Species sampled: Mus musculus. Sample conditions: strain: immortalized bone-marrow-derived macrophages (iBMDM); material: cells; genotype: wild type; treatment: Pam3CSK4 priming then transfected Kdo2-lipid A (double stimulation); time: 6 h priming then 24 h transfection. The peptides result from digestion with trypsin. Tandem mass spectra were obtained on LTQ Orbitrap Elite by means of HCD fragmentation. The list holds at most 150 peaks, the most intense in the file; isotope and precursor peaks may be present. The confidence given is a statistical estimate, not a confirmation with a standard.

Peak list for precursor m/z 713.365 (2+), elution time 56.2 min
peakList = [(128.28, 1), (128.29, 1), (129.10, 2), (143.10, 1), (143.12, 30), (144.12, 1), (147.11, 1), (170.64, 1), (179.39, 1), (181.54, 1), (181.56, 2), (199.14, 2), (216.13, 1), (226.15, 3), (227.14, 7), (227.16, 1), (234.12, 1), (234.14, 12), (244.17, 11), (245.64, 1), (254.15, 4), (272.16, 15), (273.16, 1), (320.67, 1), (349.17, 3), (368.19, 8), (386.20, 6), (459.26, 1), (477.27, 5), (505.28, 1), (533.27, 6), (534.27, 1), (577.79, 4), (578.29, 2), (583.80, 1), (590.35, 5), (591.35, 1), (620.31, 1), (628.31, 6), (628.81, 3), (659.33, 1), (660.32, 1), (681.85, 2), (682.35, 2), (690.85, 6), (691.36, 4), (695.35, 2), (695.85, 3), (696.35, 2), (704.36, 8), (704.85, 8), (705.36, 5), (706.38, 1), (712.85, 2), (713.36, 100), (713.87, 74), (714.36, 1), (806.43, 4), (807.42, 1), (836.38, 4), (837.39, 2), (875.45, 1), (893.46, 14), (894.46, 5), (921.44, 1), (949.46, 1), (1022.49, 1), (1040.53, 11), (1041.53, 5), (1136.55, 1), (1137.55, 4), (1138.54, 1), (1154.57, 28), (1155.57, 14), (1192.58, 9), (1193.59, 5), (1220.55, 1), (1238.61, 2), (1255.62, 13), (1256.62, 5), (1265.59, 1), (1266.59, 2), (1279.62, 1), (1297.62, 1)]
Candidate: [Carbamidomethyl]-ITNFSTDIKDSK, probability 0.80
Peak labels:
* 713.36 = p++
* 713.87 = p++ isotope
* 143.12 = a1+
* 1154.57 = y10+
* 272.16 = b2+
* 1155.57 = y10+ isotope
* 893.46 = y8+
* 1255.62 = y11+
* 234.14 = y2+
* 1040.53 = y9+
* 244.17 = a2+
* 1192.58 = b10+
* 368.19 = b3-H2O+
* 704.85 = p-NH3++
* 704.36 = p-H2O++
* 628.31 = y11++
* 533.27 = b4+
* 386.20 = b3+
* 1193.59 = b10+ isotope
* 1256.62 = y11+ isotope
* 1041.53 = y9+ isotope
* 590.35 = y5+
* 894.46 = y8+ isotope
* 477.27 = y4+
* 1137.55 = y10-NH3+
* 806.43 = y7+
* 836.38 = b7+
* 254.15 = b2-H2O+
* 577.79 = y10++
* 349.17 = y3+
* 628.81 = y11++ isotope
* 578.29 = y10++ isotope
* 129.10 = y1-H2O+
* 837.39 = b7+ isotope
* 147.11 = y1+
* 807.42 = y7+ isotope
* 505.28 = a4+
* 273.16 = b2+ isotope
* 620.31 = b5+
* 144.12 = a1+ isotope
* 1279.62 = b11+
* 1138.54 = y10-NH3+ isotope
* 591.35 = y5+ isotope
* 949.46 = b8+
* 534.27 = b4+ isotope
* 875.45 = y8-H2O+
* 216.13 = y2-H2O+
* 459.26 = y4-H2O+